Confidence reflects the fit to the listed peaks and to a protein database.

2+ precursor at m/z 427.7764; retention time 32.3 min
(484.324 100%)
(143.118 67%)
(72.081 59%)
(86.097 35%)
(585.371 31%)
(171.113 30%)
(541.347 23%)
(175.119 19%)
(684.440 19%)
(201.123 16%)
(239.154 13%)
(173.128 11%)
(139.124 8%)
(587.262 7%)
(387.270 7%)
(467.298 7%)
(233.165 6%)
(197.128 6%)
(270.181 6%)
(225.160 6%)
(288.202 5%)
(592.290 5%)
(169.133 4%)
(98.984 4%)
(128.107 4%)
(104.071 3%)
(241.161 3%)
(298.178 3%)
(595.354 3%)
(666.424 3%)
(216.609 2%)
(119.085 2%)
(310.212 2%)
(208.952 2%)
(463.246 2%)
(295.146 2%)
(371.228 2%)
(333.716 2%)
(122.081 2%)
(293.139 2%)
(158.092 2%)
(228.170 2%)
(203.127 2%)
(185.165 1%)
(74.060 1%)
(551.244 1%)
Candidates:
1. (cam)-ITVVPIR (prob. 0.40)
2. (cam)-IVTVPIR (prob. 0.25)
3. anything else (prob. 0.35)
The peaks leave doubt about the order of one residue pair.
Measured neutral mass: 853.538 Da
Peak identities for the first candidate: 484.324: y4, 143.118: a1, 72.081: immonium V, 86.097: immonium L/I, 171.113: b1, 175.119: y1, 684.440: y6, 201.123: int. TV, 173.128: int. TV-CO, 467.298: y4-NH3, 197.128: int. VP, 288.202: y2, 169.133: int. VP-CO, 666.424: y6-H2O, 310.212: int. VPI, 371.228: b3, 333.716: y6-H2O 2+, 158.092: y1-NH3, 74.060: immonium T

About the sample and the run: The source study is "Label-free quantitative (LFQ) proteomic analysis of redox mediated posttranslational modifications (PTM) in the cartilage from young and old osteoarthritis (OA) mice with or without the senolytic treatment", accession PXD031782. The sample comes from Mus musculus. The sample: strain: C57BL/6; material: knee joint cartilage; health: osteoarthritis (anterior cruciate ligament transection). Peptides were produced with trypsin as the protease. The measurements were made on Q Exactive HF.